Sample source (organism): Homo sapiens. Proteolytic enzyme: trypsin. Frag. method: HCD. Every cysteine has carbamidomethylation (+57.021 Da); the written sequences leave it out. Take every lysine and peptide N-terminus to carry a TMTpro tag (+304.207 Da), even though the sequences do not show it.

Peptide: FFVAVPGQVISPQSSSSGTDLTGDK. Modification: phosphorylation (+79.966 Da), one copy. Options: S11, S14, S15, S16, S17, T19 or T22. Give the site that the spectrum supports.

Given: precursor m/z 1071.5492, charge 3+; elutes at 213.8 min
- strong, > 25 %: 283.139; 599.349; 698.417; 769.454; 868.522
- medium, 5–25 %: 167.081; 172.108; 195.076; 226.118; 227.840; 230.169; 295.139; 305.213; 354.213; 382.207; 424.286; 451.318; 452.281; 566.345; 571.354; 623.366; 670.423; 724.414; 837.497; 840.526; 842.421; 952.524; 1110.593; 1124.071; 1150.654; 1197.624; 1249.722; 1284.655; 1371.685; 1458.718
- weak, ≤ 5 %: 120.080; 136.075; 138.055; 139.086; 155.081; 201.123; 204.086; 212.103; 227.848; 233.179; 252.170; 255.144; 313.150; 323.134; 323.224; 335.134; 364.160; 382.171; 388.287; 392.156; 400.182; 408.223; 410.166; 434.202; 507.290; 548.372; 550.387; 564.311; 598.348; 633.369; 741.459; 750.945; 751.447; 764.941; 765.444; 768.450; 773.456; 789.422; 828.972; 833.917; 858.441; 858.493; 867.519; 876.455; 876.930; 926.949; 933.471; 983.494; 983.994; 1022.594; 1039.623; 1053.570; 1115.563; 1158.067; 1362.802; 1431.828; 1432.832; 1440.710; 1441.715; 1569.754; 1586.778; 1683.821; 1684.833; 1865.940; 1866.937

Looking at y14++ at 842.421, y12 at 1458.718 and y13 at 1586.778, the match is with S11, not with S14. Ion evidence (y14++ at 842.421, y11 at 1371.685 and y12 at 1458.718) fits S11, not S15. For y10 at 1284.655, y11 at 1371.685 and y12 at 1458.718, S11 gives a match and placement on S16 gives none. The modification is located at S11, i.e. FFVAVPGQVIS(+79.97)PQSSSSGTDLTGDK.

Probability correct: 0.99
Peak annotations: 120.080 = F immonium, 155.081 = PG internal, 226.118 = PQ internal, 283.139 = PGQ internal, 295.139 = PQS-H2O internal, 305.213 = whole tag, 313.150 = PQS internal, 382.207 = VPGQ internal, 400.182 = PQSS internal, 424.286 = a1, 451.318 = y1, 452.281 = b1, 566.345 = y2, 571.354 = a2, 599.349 = b2, 623.366 = y3, 670.423 = a3, 698.417 = b3, 724.414 = y4, 741.459 = a4, 751.447 = b4-H2O, 769.454 = b4, 837.497 = y5, 840.526 = a5, 842.421 = y14++, 868.522 = b5, 876.930 = y15-H3PO4++, 933.471 = y16-H3PO4++, 952.524 = y6, 1022.594 = b7, 1053.570 = y7, 1110.593 = y8, 1124.071 = y20-H3PO4++, 1150.654 = b8, 1197.624 = y9, 1249.722 = b9, 1284.655 = y10, 1362.802 = b10, 1371.685 = y11, 1431.828 = b11-H3PO4, 1432.832 = b11-H3PO4 isotope, 1440.710 = y12-H2O, 1441.715 = y12-H2O isotope, 1458.718 = y12, 1569.754 = y13-NH3, 1586.778 = y13, 1683.821 = y14, 1684.833 = y14 isotope, 1865.940 = y16-H3PO4, 1866.937 = y16-H3PO4 isotope